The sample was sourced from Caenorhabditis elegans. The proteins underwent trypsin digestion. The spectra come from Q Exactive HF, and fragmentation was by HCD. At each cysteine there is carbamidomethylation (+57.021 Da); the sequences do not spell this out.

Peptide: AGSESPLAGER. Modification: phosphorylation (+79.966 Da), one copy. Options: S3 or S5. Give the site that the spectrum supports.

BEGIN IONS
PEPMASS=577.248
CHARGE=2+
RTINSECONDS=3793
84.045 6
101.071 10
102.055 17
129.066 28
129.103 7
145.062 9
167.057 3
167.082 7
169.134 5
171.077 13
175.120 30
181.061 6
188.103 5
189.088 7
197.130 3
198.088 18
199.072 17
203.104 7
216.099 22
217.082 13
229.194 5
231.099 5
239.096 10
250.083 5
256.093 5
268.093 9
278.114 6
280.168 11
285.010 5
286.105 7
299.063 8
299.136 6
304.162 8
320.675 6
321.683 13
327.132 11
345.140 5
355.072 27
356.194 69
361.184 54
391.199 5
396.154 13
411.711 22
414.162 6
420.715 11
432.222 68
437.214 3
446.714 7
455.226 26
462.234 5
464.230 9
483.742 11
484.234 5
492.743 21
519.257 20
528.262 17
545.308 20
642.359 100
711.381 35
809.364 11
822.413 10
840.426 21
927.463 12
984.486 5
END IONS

The residue carrying it is S5: AGSES(ph)PLAGER. A modification at S5 accounts for b3 at 216.099, b4 at 345.140 and y7 at 809.364, whereas one at S3 does not.

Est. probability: 99%
Peak identities:
* 84.05 = immonium E-H2O
* 101.07 = a2
* 102.06 = immonium E
* 129.07 = b2
* 145.06 = int(GS)
* 175.12 = y1
* 188.10 = a3
* 189.09 = int(SE-CO)
* 198.09 = b3-H2O
* 199.07 = int(SE-H2O)
* 216.10 = b3
* 217.08 = int(SE)
* 304.16 = y2
* 321.68 = y6^2
* 327.13 = b4-H2O
* 345.14 = b4
* 356.19 = y7-H3PO4^2
* 361.18 = y3
* 414.16 = b5-H3PO4
* 420.72 = y8-H3PO4^2
* 432.22 = y4
* 464.23 = y9-H3PO4^2
* 492.74 = y10-H3PO4^2
* 528.26 = precursor-H3PO4^2
* 545.31 = y5
* 642.36 = y6
* 711.38 = y7-H3PO4
* 809.36 = y7
* 840.43 = y8-H3PO4
* 927.46 = y9-H3PO4
* 984.49 = y10-H3PO4